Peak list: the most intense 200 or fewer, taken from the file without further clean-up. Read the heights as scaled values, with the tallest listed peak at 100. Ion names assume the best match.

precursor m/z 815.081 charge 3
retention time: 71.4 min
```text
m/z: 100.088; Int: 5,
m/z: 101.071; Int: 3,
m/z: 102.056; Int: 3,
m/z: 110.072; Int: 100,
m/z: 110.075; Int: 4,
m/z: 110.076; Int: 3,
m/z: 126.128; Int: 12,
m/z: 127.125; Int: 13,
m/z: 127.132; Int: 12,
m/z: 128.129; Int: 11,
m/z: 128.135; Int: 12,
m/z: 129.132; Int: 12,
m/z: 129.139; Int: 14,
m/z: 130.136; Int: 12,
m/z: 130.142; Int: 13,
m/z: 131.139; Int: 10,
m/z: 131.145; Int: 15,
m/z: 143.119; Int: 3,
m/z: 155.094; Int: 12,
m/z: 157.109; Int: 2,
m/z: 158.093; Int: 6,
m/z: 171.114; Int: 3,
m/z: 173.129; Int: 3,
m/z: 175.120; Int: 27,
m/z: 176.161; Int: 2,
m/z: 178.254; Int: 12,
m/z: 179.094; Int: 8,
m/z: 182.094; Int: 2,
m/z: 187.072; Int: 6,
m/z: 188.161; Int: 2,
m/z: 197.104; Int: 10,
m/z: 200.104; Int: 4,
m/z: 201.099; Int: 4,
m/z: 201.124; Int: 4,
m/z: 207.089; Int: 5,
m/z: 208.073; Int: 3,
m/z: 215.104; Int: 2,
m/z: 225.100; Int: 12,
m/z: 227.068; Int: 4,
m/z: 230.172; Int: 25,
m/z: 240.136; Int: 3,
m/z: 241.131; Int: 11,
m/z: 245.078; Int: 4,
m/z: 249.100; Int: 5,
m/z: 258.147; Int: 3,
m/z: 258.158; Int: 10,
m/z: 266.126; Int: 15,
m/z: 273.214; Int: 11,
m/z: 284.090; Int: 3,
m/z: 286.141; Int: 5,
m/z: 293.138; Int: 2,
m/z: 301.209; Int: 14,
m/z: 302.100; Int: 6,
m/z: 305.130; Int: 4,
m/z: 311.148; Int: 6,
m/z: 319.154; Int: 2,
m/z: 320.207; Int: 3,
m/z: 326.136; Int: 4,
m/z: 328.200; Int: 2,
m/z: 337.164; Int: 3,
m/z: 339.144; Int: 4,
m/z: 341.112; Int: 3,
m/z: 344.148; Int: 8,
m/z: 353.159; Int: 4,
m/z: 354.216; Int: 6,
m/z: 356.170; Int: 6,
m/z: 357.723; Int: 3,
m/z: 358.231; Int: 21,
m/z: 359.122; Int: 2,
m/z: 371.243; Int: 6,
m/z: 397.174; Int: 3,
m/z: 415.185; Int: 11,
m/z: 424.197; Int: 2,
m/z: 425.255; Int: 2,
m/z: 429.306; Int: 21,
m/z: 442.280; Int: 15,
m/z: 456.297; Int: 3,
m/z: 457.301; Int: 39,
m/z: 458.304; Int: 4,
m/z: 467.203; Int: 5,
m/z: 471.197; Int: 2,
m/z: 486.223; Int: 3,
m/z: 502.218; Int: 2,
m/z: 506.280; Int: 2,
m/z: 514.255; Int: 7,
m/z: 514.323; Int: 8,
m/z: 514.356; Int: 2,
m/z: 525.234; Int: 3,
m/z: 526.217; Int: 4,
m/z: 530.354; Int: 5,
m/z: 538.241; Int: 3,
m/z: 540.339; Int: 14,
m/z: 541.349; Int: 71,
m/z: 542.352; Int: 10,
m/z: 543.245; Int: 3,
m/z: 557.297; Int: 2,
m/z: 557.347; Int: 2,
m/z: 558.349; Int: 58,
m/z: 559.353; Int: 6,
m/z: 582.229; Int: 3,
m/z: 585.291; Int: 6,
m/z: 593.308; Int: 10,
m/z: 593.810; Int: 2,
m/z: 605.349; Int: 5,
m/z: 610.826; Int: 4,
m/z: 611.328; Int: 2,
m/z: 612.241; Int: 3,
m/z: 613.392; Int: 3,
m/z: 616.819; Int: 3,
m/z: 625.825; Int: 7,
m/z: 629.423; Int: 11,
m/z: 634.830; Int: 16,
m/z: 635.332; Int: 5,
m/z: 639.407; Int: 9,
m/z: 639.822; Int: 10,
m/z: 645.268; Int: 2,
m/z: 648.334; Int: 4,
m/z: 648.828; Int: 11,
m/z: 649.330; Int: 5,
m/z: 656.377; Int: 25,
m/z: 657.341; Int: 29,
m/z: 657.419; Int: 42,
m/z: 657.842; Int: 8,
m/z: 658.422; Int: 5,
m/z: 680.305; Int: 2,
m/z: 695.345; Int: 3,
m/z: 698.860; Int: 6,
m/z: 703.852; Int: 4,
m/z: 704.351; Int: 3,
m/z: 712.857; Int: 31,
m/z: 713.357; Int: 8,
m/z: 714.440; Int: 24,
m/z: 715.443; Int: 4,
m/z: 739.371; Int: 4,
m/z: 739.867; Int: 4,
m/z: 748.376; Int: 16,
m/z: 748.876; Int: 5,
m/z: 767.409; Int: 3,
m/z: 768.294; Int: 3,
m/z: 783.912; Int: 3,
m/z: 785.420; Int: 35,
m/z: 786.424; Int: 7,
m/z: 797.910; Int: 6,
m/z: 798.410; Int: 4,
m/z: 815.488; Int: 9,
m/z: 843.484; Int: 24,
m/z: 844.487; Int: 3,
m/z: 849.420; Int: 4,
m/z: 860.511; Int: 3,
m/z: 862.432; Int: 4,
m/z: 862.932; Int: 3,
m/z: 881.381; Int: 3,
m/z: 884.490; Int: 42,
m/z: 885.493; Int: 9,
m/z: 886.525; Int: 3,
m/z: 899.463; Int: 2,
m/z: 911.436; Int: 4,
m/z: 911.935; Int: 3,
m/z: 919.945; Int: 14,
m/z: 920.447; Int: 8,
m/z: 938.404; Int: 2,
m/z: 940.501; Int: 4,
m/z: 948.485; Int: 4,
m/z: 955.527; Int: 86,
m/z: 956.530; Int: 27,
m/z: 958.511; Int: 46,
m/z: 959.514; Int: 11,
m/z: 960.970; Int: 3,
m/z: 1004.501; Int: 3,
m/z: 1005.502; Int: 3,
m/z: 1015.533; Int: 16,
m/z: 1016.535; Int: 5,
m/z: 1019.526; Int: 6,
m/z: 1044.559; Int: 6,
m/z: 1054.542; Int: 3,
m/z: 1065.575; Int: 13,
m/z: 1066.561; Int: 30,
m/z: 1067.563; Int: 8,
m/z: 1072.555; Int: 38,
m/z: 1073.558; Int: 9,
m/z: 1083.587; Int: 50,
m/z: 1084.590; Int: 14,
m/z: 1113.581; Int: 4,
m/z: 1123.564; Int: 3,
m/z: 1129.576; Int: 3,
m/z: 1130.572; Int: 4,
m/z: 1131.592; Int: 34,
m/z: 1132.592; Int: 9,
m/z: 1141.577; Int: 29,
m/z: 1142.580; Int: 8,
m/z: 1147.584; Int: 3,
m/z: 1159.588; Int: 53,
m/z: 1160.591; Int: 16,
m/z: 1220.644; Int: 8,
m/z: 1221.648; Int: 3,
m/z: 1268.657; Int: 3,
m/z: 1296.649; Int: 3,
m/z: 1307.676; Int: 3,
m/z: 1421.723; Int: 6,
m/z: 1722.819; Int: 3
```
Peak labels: 175.12 is y1 +R, 506.28 is y4 +AIM[Oxidation], 605.35 is y5 +V, 849.42 is y7 +ED, 948.49 is y8 +V, 1019.53 is y9 +A, 1147.58 is y10 +Q, 301.21 is b1 +[TMT6plex]-A, 358.23 is b2 +G, 457.30 is b3 +V, 558.35 is b4 +T, 657.42 is b5 +V, 714.44 is b6 +G, 843.48 is b7 +E, 958.51 is b8 +D, 1015.53 is b9 +G, 1072.56 is b10 +G, 1159.59 is b11 +S, 1296.65 is b12 +H, 648.83 is b12++, 712.86 is b13++ +Q, 748.38 is b14++ +A, 797.91 is b15++ +V, 862.43 is b16++ +E, 919.95 is b17++ +D, 157.11 is y1-H2O, 158.09 is y1-NH3, 258.16 is y2-CH4SO, 305.13 is y2-NH3, 371.24 is y3-CH4SO, 442.28 is y4-CH4SO, 541.35 is y5-CH4SO, 656.38 is y6-CH4SO, 785.42 is y7-CH4SO, 884.49 is y8-CH4SO, 955.53 is y9-CH4SO, 1083.59 is y10-CH4SO, 1129.58 is y10-H2O, 1220.64 is y11-CH4SO, 1307.68 is y12-CH4SO, 1421.72 is y14-CH4SO, 1722.82 is y17-CH4SO, 540.34 is b4-H2O, 639.41 is b5-H2O, 940.50 is b8-H2O, 1054.54 is b10-H2O, 1141.58 is b11-H2O, 639.82 is b12-H2O++, 703.85 is b13-H2O++, 739.37 is b14-H2O++, 739.87 is b14-NH3++, 911.44 is b17-NH3++, 960.97 is b18-NH3++, 273.21 is a1, 429.31 is a3, 530.35 is a4, 629.42 is a5, 815.49 is a7, 1044.56 is a10, 1131.59 is a11, 1268.66 is a12, 143.12 is AV-CO internal, 171.11 is AV internal, 173.13 is VT-CO internal, 187.07 is GE internal, 197.10 is SH-CO internal, 200.10 is QA internal, 201.12 is VT internal, 207.09 is SH-H2O internal, 215.10 is DV internal, 225.10 is SH internal, 227.07 is ED-H2O internal, 240.14 is GVT-H2O internal, 245.08 is ED internal, 258.15 is GVT internal, 266.13 is HQ internal, 284.09 is GED-H2O internal, 286.14 is VGE internal, 302.10 is GED internal, 326.14 is VED-H2O internal, 337.16 is HQA internal, 339.14 is GGSH internal, 344.15 is VED internal, 353.16 is SHQ internal, 359.12 is GEDG internal, 415.19 is AVED internal, 424.20 is SHQA internal, 101.07 is immonium Q, 102.06 is immonium E, 110.07 is immonium H, 230.17 is tag ion, 126.13 is reporter ion, 127.13 is reporter ion, 127.13 is reporter ion, 128.13 is reporter ion, 128.14 is reporter ion, 129.13 is reporter ion, 129.14 is reporter ion, 130.14 is reporter ion, 130.14 is reporter ion, 131.14 is reporter ion, 131.15 is reporter ion, 458.30 is b3 13C, 542.35 is y5-CH4SO 13C, 559.35 is b4 13C, 649.33 is b12++ 13C, 658.42 is b5 13C, 704.35 is b13-H2O++ 13C, 713.36 is b13++ 13C, 715.44 is b6 13C, 748.88 is b14++ 13C, 786.42 is y7-CH4SO 13C, 798.41 is b15++ 13C, 844.49 is b7 13C, 862.93 is b16++ 13C, 885.49 is y8-CH4SO 13C, 911.94 is b17-NH3++ 13C, 920.45 is b17++ 13C, 956.53 is y9-CH4SO 13C, 959.51 is b8 13C, 1016.54 is b9 13C, 1073.56 is b10 13C, 1084.59 is y10-CH4SO 13C, 1130.57 is y10-H2O 13C, 1132.59 is a11 13C, 1142.58 is b11-H2O 13C, 1160.59 is b11 13C, 1221.65 is y11-CH4SO 13C
Matches:
1) [TMT6plex]-AGVTVGEDGGSHQAVEDVAIM[Oxidation]R (prob. 99%)
Mods: a TMT 6/10/11-plex tag on the N-terminus and oxidation on M21 | Monoisotopic mass: 2442.2012 Da | Intensity explained: 82% | Neutral mass: 2442.221 Da | Specificity: one end was not made by the enzyme | Order taken from the database: A19-M21

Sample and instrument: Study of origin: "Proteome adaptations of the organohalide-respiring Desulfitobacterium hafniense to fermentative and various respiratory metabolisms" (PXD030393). Organism: Desulfitobacterium hafniense DCB-2. Sample conditions: strain: DCB-2; material: cells; extract: OFF-Gel peptide fraction; fraction: 01. Digestion of the proteins employed trypsin. Acquisition details: instrument Orbitrap Fusion Lumos, fragmentation HCD.